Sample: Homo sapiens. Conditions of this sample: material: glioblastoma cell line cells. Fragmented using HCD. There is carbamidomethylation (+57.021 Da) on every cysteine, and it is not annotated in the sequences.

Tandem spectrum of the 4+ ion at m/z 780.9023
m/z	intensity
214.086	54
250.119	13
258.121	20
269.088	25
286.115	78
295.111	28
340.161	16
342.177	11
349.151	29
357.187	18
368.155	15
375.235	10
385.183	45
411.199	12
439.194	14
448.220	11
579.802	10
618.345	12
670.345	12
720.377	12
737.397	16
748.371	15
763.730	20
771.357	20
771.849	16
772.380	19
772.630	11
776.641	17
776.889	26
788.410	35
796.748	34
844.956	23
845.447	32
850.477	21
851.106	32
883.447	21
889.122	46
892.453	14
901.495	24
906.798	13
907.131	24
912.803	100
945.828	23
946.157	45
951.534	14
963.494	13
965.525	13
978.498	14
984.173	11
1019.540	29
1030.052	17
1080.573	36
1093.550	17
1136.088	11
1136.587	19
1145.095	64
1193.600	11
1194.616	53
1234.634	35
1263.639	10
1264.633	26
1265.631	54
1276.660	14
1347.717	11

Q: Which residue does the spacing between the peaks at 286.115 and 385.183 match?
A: Here the gap is 99.068, a match for valine (V) with its residue mass of 99.068.

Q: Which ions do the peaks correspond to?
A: 737.397 is y6, 850.477 is y7, 951.534 is y8, 670.345 is y11²⁺, 788.410 is y13²⁺, 844.956 is y14²⁺, 901.495 is y15²⁺, 965.525 is y16²⁺, 1030.052 is y17²⁺, 1080.573 is y18²⁺, 1145.095 is y19²⁺, 763.730 is y19³⁺, 1194.616 is y20²⁺, 796.748 is y20³⁺, 851.106 is y21³⁺, 889.122 is y22³⁺, 912.803 is y23³⁺, 945.828 is y24³⁺, 286.115 is b3, 385.183 is b4, 720.377 is y6-NH3, 1136.088 is y19-H2O²⁺, 1136.587 is y19-NH3²⁺, 269.088 is b3-NH3, 368.155 is b4-NH3, 439.194 is b5-NH3, 258.121 is a3, 357.187 is a4, 776.641 is p-NH3⁴⁺, 342.177 is internal GNVA, 349.151 is internal ANY, 448.220 is internal VANY, 776.889 is p-NH3⁴⁺ isotope, 946.157 is y24³⁺ isotope

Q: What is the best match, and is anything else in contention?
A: {"NGNVANYVETEQLIHVHNHTLSFVQTR": "98%"}

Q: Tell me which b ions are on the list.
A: b3 and b4.

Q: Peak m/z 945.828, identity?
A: Assignment for m/z 945.828: y24³⁺, i.e. the last 24 residues (VANYVETEQLIHVHNHTLSFVQTR), charge 3+.

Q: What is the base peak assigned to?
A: What appears at m/z 912.803 is y23³⁺, namely the last 23 residues (ANYVETEQLIHVHNHTLSFVQTR), charge 3+.